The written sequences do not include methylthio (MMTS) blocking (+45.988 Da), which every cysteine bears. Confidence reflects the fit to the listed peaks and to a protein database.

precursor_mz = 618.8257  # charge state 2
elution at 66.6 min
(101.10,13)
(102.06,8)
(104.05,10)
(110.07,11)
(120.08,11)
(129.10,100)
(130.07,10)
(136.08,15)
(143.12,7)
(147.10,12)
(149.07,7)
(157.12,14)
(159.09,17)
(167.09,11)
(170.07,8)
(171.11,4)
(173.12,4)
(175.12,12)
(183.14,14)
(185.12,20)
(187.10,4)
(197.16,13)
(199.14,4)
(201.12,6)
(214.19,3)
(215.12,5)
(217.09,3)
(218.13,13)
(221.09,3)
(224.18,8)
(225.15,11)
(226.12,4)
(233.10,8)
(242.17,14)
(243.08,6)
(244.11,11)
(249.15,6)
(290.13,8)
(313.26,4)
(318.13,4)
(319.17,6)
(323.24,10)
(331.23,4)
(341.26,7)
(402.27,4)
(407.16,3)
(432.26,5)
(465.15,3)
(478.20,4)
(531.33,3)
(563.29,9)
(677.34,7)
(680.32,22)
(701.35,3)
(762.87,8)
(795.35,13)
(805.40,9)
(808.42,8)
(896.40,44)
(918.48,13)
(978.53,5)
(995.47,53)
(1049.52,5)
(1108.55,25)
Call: KLVTDCVLSGR
Assignment confidence: firm
Modifications: only the fixed ones | Elemental formula: C51H93N15O16S2 | Theoretical neutral mass: 1235.6366 Da | Precursor mass error: +0.2 ppm | Bond coverage: 8 of 10 | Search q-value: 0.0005 | Observed mass: 1235.637 Da | Residues the ladder does not order: S9-R11
Identified fragments: 432.26 [y4] | 531.33 [y5] | 680.32 [y6] | 795.35 [y7] | 896.40 [y8] | 995.47 [y9] | 1108.55 [y10] | 341.26 [b3] | 805.40 [b7] | 918.48 [b8] | 215.12 [y2-NH3] | 224.18 [b2-H2O] | 323.24 [b3-H2O] | 214.19 [a2] | 313.26 [a3] | 465.15 [internal-VTDC]

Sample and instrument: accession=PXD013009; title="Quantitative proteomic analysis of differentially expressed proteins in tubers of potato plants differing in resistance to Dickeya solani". Material from Solanum tuberosum was analysed. Conditions of this sample: material: tuber tissue. Proteolysis was carried out with trypsin. The instrument in this experiment was Q Exactive.